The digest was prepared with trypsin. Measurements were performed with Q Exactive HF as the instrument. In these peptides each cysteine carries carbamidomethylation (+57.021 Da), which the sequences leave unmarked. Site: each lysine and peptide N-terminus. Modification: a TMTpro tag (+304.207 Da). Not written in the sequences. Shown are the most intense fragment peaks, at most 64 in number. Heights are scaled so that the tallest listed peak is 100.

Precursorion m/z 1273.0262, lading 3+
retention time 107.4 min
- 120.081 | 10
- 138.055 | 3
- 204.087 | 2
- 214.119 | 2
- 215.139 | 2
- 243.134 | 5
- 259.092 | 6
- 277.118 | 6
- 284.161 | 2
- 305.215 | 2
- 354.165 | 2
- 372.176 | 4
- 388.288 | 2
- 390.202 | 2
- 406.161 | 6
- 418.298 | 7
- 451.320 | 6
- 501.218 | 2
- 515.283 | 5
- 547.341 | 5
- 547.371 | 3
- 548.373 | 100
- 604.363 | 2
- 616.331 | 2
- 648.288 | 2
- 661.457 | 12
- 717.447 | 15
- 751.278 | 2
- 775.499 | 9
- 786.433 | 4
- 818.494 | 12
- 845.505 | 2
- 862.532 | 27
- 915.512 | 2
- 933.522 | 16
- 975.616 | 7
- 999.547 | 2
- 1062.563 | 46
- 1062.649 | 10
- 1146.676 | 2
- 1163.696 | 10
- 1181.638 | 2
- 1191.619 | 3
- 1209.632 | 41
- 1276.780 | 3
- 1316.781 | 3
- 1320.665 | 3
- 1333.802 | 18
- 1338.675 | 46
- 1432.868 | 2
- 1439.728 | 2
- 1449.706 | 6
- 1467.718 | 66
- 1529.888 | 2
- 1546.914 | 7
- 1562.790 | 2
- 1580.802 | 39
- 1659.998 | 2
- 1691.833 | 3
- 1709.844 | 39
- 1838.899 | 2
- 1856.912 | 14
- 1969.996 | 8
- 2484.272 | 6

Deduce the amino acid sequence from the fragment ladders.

Since the precursor at m/z 1273.0262 has charge 3+, its neutral mass is 3816.057 Da.

We read the y series from the C-terminus, starting from water plus a proton (19.018):
y1 451.320: +432.302 = K(+304.21)
y2 548.373: +97.053 = P
y3 661.457: +113.084 = L/I
y4 775.499: +114.042 = N
y5 862.532: +87.033 = S
y6 975.616: +113.084 = L/I
y7 1062.649: +87.033 = S
y8 1163.696: +101.047 = T
y9 1276.780: +113.084 = L/I
y10 1333.802: +57.022 = G
y11 1432.868: +99.066 = V
y12 1546.914: +114.046 = N
y13 1659.998: +113.084 = L/I
Spacing between the final y ion and MH+: 2157.07 = a gap that this step does not resolve

b-ion ladder, read starting at the N-terminus, from a single proton (1.007):
b1 418.298: +417.291 = L/I with the terminal +304.21
b2 547.341: +129.043 = E
b3 604.363: +57.022 = G
b4 717.447: +113.084 = L/I
b5 818.494: +101.047 = T
b6 933.522: +115.028 = D
b7 1062.563: +129.041 = E
b8 1209.632: +147.069 = F
b9 1338.675: +129.043 = E
b10 1467.718: +129.043 = E
b11 1580.802: +113.084 = L/I
b12 1709.844: +129.042 = E
b13 1856.912: +147.068 = F
b14 1969.996: +113.084 = L/I
b? 2484.272: +514.276 = a gap that this step does not resolve

From b 1969.996, y 1659.998 and the neutral mass: 188.08 = a mass that would fit G + M, or S + T

Partial sequence: LEGLTDEFEELEFL(188.08 Da)LNVGLTSLSNLPK. Leu and Ile weigh the same, so both are written L.

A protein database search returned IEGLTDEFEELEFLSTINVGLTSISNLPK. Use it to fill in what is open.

- ST: calculated 188.080, observed 188.08
Whole peptide: calculated 3816.058 Da, measured 3816.057.

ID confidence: confident
Explained peaks:
m/z 120.081: imm(F)
m/z 214.119: internal NV
m/z 215.139: internal LT
m/z 243.134: internal EL
m/z 259.092: internal EE
m/z 277.118: internal EF
m/z 305.215: tag ion
m/z 354.165: internal EEL-18
m/z 372.176: internal EEL
m/z 390.202: internal LEF
m/z 406.161: internal EFE
m/z 418.298: b1
m/z 451.320: y1
m/z 501.218: internal EELE
m/z 547.341: b2
m/z 548.373: y2
m/z 604.363: b3
m/z 661.457: y3
m/z 717.447: b4
m/z 775.499: y4
m/z 818.494: b5
m/z 845.505: y5-17
m/z 862.532: y5
m/z 915.512: b6-18
m/z 933.522: b6
m/z 975.616: y6
m/z 1062.563: b7
m/z 1062.649: y7
m/z 1146.676: y8-17
m/z 1163.696: y8
m/z 1181.638: a8
m/z 1191.619: b8-18
m/z 1209.632: b8
m/z 1276.780: y9
m/z 1316.781: y10-17
m/z 1320.665: b9-18
m/z 1333.802: y10
m/z 1338.675: b9
m/z 1432.868: y11
m/z 1439.728: a10
m/z 1449.706: b10-18
m/z 1467.718: b10
m/z 1529.888: y12-17
m/z 1546.914: y12
m/z 1562.790: b11-18
m/z 1580.802: b11
m/z 1659.998: y13
m/z 1691.833: b12-18
m/z 1709.844: b12
m/z 1838.899: b13-18
m/z 1856.912: b13
m/z 1969.996: b14
m/z 2484.272: b19